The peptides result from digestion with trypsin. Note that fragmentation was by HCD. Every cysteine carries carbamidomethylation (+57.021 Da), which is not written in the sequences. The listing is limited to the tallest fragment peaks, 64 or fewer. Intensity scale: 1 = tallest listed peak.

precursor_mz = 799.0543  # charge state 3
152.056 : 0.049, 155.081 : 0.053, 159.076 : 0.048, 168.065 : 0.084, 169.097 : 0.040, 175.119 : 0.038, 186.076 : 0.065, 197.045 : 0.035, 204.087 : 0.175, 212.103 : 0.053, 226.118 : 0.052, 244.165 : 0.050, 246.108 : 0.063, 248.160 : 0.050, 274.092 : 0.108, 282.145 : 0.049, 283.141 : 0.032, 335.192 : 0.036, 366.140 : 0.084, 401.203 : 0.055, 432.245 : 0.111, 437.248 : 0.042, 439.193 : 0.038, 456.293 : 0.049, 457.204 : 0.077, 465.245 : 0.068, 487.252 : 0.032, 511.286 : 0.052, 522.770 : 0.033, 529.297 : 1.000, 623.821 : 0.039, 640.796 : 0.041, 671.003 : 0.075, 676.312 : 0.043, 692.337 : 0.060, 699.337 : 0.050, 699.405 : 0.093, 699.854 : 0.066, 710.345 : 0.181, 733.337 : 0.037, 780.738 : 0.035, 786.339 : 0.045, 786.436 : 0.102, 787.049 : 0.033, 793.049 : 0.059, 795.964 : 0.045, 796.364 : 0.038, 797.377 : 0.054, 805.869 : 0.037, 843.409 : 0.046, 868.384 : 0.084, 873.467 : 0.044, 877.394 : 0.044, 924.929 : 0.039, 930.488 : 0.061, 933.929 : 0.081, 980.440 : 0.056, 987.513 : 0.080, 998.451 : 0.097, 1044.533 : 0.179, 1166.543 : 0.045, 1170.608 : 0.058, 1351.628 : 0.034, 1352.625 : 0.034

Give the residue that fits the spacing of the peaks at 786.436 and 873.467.
The gap equals 87.031 and corresponds to serine (S), which has a residue mass of 87.032.

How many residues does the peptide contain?
Peptide length = 30 residues.

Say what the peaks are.
y5 529.297 | b9 710.345 | y12 1044.533 | y4 432.245 | y8 786.436 | b13 998.451 | y7 699.405 | y11 987.513 | b6 457.204 | int PGGPGV 465.245 | b3 246.108 | y10 930.488 | b9-H2O 692.337 | p-H2O+++ 793.049 | b13-H2O 980.440 | b10 797.377 | int PG 155.081 | int PGG 212.103 | int PAG 226.118 | y5-H2O 511.286 | y2 248.160 | int PPS 282.145 | b2 159.076 | y21++ 843.409 | b15 1166.543 | y9 873.467 | int PA 169.097 | b6-H2O 439.193 | y3 335.192 | b18 iso1 1352.625 | b18 1351.628 | y12++ 522.770 | int PAGG 283.141

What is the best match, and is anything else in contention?
TGSPGGPGVSGGSPAGGAGGGSSGLPPSTK (very high)